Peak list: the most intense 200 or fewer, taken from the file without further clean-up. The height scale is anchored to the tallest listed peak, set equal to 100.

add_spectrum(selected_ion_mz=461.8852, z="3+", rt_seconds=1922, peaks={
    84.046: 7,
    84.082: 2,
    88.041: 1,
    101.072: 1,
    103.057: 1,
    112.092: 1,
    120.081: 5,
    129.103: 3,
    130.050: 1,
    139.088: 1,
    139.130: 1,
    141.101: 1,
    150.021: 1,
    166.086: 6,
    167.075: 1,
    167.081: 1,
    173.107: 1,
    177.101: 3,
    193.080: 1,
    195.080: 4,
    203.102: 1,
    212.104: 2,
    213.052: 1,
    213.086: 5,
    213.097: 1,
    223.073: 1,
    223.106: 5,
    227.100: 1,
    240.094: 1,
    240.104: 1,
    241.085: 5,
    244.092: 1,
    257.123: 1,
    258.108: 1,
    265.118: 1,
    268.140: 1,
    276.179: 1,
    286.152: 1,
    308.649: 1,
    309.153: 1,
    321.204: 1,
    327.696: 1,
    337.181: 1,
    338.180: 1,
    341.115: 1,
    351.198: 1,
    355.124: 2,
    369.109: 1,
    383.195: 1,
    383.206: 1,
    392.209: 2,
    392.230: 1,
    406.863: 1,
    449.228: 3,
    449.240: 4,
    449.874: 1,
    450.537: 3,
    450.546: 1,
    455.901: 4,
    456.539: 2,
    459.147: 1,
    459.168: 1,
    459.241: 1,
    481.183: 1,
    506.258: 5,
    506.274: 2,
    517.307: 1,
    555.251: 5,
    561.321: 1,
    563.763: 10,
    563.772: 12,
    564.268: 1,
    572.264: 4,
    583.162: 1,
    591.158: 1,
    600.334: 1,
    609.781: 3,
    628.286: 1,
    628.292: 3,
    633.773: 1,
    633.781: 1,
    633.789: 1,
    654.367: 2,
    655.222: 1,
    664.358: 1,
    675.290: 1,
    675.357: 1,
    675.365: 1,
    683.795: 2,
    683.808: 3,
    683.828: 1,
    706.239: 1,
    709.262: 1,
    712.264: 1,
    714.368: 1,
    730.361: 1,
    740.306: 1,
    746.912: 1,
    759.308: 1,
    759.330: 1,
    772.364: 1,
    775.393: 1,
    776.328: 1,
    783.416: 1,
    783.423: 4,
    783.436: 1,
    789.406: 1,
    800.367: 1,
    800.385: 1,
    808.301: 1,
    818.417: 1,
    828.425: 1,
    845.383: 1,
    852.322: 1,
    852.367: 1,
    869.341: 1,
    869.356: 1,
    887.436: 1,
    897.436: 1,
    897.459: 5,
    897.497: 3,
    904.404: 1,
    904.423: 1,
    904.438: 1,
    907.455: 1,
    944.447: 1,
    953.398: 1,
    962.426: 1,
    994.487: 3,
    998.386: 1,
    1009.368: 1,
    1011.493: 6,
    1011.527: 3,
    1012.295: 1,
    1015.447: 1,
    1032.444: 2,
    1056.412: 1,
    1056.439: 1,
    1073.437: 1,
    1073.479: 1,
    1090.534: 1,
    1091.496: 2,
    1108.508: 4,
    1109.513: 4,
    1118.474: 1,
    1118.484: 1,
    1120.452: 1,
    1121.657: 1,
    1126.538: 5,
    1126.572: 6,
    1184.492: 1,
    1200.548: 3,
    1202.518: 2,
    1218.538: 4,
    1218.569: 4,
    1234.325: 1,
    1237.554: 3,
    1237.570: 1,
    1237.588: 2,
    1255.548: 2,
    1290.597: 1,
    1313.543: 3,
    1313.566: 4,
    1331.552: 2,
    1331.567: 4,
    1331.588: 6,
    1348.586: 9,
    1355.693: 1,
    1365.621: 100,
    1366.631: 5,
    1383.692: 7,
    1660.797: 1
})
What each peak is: y1 +F = 166.086 | y2 +G = 223.106 | y3 +K = 351.198 | y5 +RF = 654.367 | y5^2 = 327.696 | y6 +E = 783.423 | y6^2 = 392.209 | y7 +N = 897.459 | y7^2 = 449.228 | y8 +N = 1011.493 | y8^2 = 506.258 | y9 +D = 1126.538 | y9^2 = 563.763 | y10 +E = 1255.548 | y10^2 = 628.286 | b2 +QE = 258.108 | b10 = 1218.538 | b10^2 = 609.781 | y6-H2O^2 = 383.206 | y8-NH3 = 994.487 | y9-H2O = 1108.508 | y9-NH3 = 1109.513 | y9-NH3^2 = 555.251 | y10-H2O = 1237.554 | b2-H2O = 240.094 | b2-NH3 = 241.085 | b3-H2O = 355.124 | b6-H2O = 712.264 | b7-NH3 = 869.341 | b9-H2O^2 = 572.264 | b10-H2O = 1200.548 | a1 = 101.072 | Imm-F = 120.081 | y9^2 13C = 564.268
Candidate peptides:
1. QEDNNERFKGF: very high
Molecular formula: C59H86N18O21
Calculated monoisotopic mass: 1382.6215 Da
Matched intensity: 28%
Protein match: WD repeat-containing protein 76 (WDR76, Q9H967)
Organism: Homo sapiens
Precursor neutral mass: 1382.634 Da
Order not fixed by the main ion series: R7-F8

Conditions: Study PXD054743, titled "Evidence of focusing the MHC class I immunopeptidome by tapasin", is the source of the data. Species sampled: Homo sapiens. Experimental condition: strain: LCL 721.220; material: B-lymphoblast cell line; genotype: HLA-B*44:05 with tapasin; extract: MHC class I immunoaffinity purified peptides, acid eluted; fraction: 4. There was no protease digestion in this experiment. Acquisition instrument: TripleTOF 5600.